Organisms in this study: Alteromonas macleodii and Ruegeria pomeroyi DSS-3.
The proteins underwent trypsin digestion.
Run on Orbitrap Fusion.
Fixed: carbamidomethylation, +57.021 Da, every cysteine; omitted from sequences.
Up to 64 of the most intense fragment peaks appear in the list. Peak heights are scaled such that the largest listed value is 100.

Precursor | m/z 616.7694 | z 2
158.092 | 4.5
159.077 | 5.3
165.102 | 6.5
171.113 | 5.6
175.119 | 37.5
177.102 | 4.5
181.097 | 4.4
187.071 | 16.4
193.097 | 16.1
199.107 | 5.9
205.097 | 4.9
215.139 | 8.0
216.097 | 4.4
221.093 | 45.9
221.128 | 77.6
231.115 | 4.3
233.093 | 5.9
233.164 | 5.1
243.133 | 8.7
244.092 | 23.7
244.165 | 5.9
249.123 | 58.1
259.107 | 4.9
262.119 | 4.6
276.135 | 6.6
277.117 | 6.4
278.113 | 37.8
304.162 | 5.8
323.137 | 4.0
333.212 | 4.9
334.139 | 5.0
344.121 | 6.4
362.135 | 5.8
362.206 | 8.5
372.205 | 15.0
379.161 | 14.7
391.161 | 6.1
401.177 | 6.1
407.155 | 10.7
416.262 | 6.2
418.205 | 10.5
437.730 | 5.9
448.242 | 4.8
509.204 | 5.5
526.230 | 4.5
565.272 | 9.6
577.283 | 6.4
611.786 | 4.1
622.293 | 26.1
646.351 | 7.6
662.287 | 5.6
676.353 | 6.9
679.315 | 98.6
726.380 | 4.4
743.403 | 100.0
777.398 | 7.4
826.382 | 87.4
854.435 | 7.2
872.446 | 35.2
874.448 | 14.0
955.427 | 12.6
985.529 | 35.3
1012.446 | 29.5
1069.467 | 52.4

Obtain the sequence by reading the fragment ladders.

A precursor at m/z 616.7694 with charge 2+ means a neutral mass of 1231.524 Da.

Here is the y series, read from the C-terminus and starting from water plus a proton (19.018):
y1 175.119: +156.101 = R
y2 304.162: +129.043 = E
y3 418.205: +114.043 = N
y4 565.272: +147.067 = F
y5 622.293: +57.021 = G
y6 679.315: +57.022 = G
y7 826.382: +147.067 = F
y8 955.427: +129.045 = E
y9 1012.446: +57.019 = G
y10 1069.467: +57.021 = G
From the end of the y ladder to the whole peptide (MH+): 163.06 = Y

b ladder, starting at 1.007 for a proton, read from the N-terminus:
b2 221.093: +220.086 = tentatively G + Y, order unknown
b3 278.113: +57.020 = G
b4 407.155: +129.042 = E

Peptide: YGGEFGGFNER | calculated mass: 1231.526 Da.

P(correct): 0.99
Peaks accounted for: 175.119 is y1, 304.162 is y2, 418.205 is y3, 565.272 is y4, 622.293 is y5, 679.315 is y6, 826.382 is y7, 955.427 is y8, 1012.446 is y9, 1069.467 is y10, 221.093 is b2, 278.113 is b3, 407.155 is b4, 158.092 is y1-NH3, 401.177 is y3-NH3, 662.287 is y6-NH3, 526.230 is y10-H2O²⁺, 193.097 is a2, 379.161 is a4, 159.077 is internal GE-CO, 177.102 is internal FG-CO, 187.071 is internal GE, 205.097 is internal FG, 216.097 is internal NE-CO, 244.092 is internal NE, 259.107 is internal EF-H2O, 262.119 is internal FN, 277.117 is internal EF, 334.139 is internal GEF, 391.161 is internal FNE
Further peaks fit a co-eluting peptide: TFIEPTEQIR [z=2] - 249.123 is b2, 362.206 is b3, 416.262 is y3, 646.351 is y5, 743.403 is y6, 872.446 is y7, 985.529 is y8